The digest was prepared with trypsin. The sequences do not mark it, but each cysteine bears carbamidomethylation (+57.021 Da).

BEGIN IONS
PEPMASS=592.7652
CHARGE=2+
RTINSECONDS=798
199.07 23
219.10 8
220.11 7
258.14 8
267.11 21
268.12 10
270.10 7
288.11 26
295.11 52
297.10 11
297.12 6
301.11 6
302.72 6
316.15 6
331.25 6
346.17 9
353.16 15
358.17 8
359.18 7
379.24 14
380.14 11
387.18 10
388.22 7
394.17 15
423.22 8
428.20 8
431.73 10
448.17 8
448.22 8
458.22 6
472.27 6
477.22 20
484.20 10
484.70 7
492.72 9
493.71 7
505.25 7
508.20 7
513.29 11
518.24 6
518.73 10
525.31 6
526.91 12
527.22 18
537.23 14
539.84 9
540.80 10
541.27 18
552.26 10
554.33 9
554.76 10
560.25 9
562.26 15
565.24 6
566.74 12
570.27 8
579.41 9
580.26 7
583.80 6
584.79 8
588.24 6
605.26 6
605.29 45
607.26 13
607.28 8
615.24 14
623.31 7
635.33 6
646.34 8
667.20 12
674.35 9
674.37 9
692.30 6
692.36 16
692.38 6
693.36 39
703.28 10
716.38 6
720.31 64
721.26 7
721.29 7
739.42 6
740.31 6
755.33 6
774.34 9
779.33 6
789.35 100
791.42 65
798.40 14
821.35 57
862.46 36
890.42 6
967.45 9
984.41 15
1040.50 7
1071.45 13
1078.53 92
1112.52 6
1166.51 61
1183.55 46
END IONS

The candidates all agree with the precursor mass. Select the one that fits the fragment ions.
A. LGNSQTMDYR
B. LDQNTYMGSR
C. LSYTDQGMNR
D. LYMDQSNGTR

C, namely LSYTDQGMNR. b and y ion matches: 1 for A, 1 for B, 8 for C and 1 for D.

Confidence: very high, 99%
Peak identities: {"b3-H2O": 346.17, "y4": 477.22, "y8-NH3^2": 484.20, "y8^2": 492.72, "y9-H2O^2": 527.22, "b5-H2O": 562.26, "b5": 580.26, "y5": 605.29, "y6-NH3": 703.28, "y6": 720.31, "y7": 821.35, "y8": 984.41, "y9": 1071.45}